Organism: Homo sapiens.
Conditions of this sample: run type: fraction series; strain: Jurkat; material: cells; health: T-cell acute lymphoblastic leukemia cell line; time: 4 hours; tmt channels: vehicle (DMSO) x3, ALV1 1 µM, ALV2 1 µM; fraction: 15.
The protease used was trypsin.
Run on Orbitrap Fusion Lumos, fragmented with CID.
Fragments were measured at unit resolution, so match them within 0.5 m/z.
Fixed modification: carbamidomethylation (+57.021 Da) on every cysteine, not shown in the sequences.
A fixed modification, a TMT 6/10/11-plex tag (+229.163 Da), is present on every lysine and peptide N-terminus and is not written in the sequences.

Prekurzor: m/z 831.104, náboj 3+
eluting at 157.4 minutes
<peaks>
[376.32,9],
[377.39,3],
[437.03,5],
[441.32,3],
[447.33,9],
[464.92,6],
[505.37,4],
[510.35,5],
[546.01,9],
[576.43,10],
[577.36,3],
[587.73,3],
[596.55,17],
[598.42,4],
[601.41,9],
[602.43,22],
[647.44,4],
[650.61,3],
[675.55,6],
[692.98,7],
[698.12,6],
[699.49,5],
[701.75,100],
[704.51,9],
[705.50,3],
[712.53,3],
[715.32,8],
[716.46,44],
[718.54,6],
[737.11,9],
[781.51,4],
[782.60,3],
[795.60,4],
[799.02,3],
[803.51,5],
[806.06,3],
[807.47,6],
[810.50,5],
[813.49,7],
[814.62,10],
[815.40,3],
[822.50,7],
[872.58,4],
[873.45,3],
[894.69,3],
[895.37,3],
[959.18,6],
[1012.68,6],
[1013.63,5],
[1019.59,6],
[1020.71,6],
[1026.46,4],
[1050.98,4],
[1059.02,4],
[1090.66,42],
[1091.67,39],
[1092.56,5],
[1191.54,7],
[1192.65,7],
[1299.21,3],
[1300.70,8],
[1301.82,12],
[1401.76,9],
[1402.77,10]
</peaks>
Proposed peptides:
1. ALALNCFAPIN(+0.98)DQEGAEAK (medium)
2. ALALNCFAPINDQ(+0.98)EGAEAK (very low)
Too few site-determining ions to place the modification firmly.
Taxon: Homo sapiens
What each peak is, taking the likeliest candidate:
  376.32 y1+
  447.33 y2+
  576.43 y3+
  647.44 y4+
  704.51 y5+
  1191.54 y9+
  596.55 y9++
  1401.76 y11+
  701.75 y11++
  737.11 y12++
  810.50 y13++
  598.42 b4+
  712.53 b5+
  872.58 b6+
  1019.59 b7+
  1090.66 b8+
  546.01 b8++
  1300.70 b10+
  894.69 b14++
  377.39 y1+ isotope
  577.36 y3+ isotope
  705.50 y5+ isotope
  1402.77 y11+ isotope